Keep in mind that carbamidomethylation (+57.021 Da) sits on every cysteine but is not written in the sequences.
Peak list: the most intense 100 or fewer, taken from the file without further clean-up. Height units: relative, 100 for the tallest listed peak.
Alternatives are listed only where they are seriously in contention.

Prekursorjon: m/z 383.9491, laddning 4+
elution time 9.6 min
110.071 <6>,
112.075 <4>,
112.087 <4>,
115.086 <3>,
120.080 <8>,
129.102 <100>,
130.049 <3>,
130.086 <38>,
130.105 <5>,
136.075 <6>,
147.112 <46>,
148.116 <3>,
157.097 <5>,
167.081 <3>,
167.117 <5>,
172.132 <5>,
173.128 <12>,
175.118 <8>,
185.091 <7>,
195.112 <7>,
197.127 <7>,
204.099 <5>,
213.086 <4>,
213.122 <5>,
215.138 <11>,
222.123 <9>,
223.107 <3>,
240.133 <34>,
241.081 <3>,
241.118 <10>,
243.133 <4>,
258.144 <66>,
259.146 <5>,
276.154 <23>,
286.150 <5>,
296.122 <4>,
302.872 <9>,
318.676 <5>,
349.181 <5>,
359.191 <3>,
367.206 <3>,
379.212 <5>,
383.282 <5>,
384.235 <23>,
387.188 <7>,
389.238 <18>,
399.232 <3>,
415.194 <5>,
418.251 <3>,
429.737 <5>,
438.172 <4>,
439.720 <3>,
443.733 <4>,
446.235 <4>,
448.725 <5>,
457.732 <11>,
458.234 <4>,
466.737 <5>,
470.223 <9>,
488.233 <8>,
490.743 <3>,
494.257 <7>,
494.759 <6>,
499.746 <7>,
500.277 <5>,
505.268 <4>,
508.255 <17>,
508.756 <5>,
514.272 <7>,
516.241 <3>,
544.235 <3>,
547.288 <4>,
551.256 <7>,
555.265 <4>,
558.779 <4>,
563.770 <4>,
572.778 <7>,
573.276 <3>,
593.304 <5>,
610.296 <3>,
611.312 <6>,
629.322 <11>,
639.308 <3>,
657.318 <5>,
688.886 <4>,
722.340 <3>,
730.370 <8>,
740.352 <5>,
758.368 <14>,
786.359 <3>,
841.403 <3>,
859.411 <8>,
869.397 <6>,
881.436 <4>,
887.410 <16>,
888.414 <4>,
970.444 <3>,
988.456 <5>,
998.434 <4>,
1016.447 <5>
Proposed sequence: KEETLREEELEK
Conf.: confident, 99%
Alternatives: none close
PTMs: none
Chemical formula: C64H109N17O26
Intensity explained: 60%
Backbone bonds with an ion: 10 of 11
From protein: Small ribosomal subunit protein mS25 (Mrps25, Q9D125)
Protein's organism: Mus musculus
Peak assignments: imm R-NH3 = 112.087; y1-H2O = 129.102; y1-NH3 = 130.086; y1-H2O+i = 130.105; y1 = 147.112; y1+i = 148.116; b3-H2O²⁺ = 185.091; int(TL-H2O) = 197.127; int(TL) = 215.138; b2-H2O = 240.133; b2-NH3 = 241.118; int(EL) = 243.133; b2 = 258.144; b2+i = 259.146; y2 = 276.154; int(RE) = 286.150; a3 = 359.191; b6²⁺ = 379.212; b3 = 387.188; y3 = 389.238; int(LRE) = 399.232; int(REE) = 415.194; b7²⁺ = 443.733; y7-H2O²⁺ = 457.732; y7-H2O²⁺+i = 458.234; y7²⁺ = 466.737; b4-H2O = 470.223; b4 = 488.233; b8-NH3²⁺ = 499.746; int(ETLR) = 500.277; b8²⁺ = 508.255; b8²⁺+i = 508.756; y8-H2O²⁺ = 514.272; int(REEE) = 544.235; b9-H2O²⁺ = 563.770; b9²⁺ = 572.778; b9²⁺+i = 573.276; b10²⁺ = 629.322

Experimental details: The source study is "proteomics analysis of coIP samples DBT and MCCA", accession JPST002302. Biological source: Mus musculus. Heart lysates in RIPA buffer immunoprecipitated with anti-DBT, anti-MCCA or IgG on protein G beads; tryptic peptides analysed label-free by nanoLC C18 on Q Exactive HF, positive ESI, data-dependent acquisition. Sample details: genotype: wild type; treatment: anti-DBT antibody pull-down. Enzyme used for proteolysis: trypsin. Fragmentation by HCD.